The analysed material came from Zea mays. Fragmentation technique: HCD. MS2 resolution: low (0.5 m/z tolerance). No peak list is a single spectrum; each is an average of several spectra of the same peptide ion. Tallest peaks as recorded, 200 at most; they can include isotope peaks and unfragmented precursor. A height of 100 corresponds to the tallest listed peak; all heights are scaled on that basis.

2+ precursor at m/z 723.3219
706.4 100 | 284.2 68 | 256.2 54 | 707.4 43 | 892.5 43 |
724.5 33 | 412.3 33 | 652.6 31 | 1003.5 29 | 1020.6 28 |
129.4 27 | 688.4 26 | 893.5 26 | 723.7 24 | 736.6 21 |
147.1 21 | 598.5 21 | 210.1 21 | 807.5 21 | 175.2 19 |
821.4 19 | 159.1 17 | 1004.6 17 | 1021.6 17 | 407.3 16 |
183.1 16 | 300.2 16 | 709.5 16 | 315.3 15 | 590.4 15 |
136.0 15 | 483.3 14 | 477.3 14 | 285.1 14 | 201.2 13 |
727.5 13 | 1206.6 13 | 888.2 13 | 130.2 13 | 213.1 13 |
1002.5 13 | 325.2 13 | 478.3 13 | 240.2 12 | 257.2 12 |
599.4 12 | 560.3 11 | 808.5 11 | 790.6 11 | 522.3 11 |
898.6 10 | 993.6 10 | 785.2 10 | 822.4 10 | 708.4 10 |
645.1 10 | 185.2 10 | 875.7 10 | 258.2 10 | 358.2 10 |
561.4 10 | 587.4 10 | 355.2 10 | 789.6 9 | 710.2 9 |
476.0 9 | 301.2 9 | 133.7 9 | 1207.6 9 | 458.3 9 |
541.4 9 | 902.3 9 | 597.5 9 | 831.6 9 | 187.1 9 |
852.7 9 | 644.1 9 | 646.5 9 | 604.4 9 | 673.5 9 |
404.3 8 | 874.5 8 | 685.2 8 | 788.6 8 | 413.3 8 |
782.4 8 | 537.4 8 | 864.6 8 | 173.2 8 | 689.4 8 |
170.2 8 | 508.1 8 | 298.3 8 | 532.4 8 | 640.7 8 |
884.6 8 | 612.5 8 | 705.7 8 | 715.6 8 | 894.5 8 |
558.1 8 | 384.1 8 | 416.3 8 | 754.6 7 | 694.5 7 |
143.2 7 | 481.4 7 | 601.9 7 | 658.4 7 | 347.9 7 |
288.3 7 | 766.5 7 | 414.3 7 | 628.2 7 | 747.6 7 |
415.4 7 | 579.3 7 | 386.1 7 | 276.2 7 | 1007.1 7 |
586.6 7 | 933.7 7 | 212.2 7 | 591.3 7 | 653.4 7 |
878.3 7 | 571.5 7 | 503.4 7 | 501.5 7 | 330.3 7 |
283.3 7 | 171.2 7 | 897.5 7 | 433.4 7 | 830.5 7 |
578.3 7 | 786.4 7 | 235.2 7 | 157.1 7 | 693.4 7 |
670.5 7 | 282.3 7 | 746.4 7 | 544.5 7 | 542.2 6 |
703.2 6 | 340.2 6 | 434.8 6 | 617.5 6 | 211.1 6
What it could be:
1. AAPWQADPSDMEK | 99%
Modifications: none | Formula: C62H92N16O22S | Bond coverage: 10 of 12 | Order taken from the database: P8-S9
Peaks accounted for: b2 (143.2), y1 (147.1), imm(W) (159.1), a3 (212.2), b3 (240.2), y2 (276.2), y3 (407.3), y4 (522.3), b5-NH3 (537.4), y11^2+ (652.6), y6 (706.4), y6 iso1 (707.4), y7 (821.4), y7 iso1 (822.4), y8-H2O (874.5), y8 (892.5), y8 iso1 (893.5), y9-H2O (1002.5), y9-NH3 (1003.5), y9-NH3 iso1 (1004.6), y9 (1020.6), y10 (1206.6), y10 iso1 (1207.6)